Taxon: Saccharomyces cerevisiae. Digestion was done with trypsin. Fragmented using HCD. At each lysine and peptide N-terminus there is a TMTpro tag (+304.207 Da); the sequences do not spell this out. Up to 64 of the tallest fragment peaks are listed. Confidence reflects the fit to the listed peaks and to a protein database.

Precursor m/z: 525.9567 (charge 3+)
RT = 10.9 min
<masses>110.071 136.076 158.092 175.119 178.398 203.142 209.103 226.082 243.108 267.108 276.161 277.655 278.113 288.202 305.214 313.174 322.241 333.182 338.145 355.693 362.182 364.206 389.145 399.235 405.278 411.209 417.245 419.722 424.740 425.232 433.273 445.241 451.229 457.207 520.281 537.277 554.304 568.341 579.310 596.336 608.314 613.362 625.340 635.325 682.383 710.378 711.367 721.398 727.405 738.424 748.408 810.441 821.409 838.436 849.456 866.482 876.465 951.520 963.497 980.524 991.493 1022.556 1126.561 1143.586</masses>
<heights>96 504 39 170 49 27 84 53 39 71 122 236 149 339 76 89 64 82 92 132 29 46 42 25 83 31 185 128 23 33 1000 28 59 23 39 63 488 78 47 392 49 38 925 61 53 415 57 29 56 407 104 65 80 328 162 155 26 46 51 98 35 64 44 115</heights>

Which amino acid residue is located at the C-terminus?
The residue is arginine (R).

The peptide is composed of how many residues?
Residue count: 10.

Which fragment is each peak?
175.12 y1, 288.20 y2, 417.25 y3, 554.30 y4, 277.66 y4++, 625.34 y5, 313.17 y5++, 738.42 y6, 866.48 y7, 980.52 y8, 1143.59 y9, 433.27 b1, 596.34 b2, 710.38 b3, 838.44 b4, 951.52 b5, 1022.56 b6, 158.09 y1-NH3, 399.24 y3-H2O, 537.28 y4-NH3, 608.31 y5-NH3, 721.40 y6-NH3, 849.46 y7-NH3, 424.74 y7-H2O++, 425.23 y7-NH3++, 963.50 y8-NH3, 1126.56 y9-NH3, 579.31 b2-NH3, 821.41 b4-NH3, 405.28 a1, 568.34 a2, 682.38 a3, 810.44 a4, 520.28 precursor-NH3+++, 209.10 internal AH, 243.11 internal NQ, 267.11 internal HE, 278.11 internal YN, 338.15 internal AHE, 451.23 internal LAHE, 110.07 imm. H, 136.08 imm. Y, 305.21 intact tag

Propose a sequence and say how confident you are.
QYNQLAHELR [high]

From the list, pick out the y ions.
y1, y2, y3, y4, y5, y6, y7, y8 and y9.